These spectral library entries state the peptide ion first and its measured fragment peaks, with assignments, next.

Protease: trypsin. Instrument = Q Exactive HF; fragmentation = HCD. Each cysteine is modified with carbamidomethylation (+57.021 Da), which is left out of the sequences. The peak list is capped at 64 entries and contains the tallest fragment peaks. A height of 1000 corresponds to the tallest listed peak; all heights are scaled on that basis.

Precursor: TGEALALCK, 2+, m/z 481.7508
102.056 [428] imm(E)
104.053 [118]
110.072 [134]
113.071 [118]
114.092 [88]
120.081 [176]
129.103 [713] y1-18
130.086 [367] y1-17
131.082 [524] a2
131.094 [189]
133.043 [133] imm(C(cam))
134.060 [221]
136.076 [680]
141.066 [92] b2-18
147.113 [790] y1
150.058 [178]
156.077 [87]
157.134 [822]
158.093 [101]
159.077 [1000] b2
173.129 [217]
175.119 [164]
185.092 [385]
185.128 [381]
187.072 [227]
201.086 [137]
201.124 [365]
202.120 [122]
227.085 [253]
229.118 [159]
237.090 [93]
249.159 [290]
256.165 [131] internal-ALA
258.107 [181] internal-GEA
258.145 [85]
270.109 [146] b3-18
288.119 [279] b3
289.132 [106] y2-18
296.158 [91]
307.144 [875] y2
308.161 [613]
322.187 [104]
340.169 [199]
343.684 [121]
359.155 [141] b4
420.227 [301] y3
423.242 [94]
424.219 [113]
432.258 [86]
435.065 [259]
442.235 [92]
476.247 [84]
491.266 [513] y4
533.304 [138]
604.349 [312] y5
623.279 [134]
675.386 [399] y6
686.365 [165]
694.314 [130]
733.415 [199]
777.388 [210]
804.423 [162] y7
848.444 [131]
861.451 [229] y8
Estimated confidence: 0.99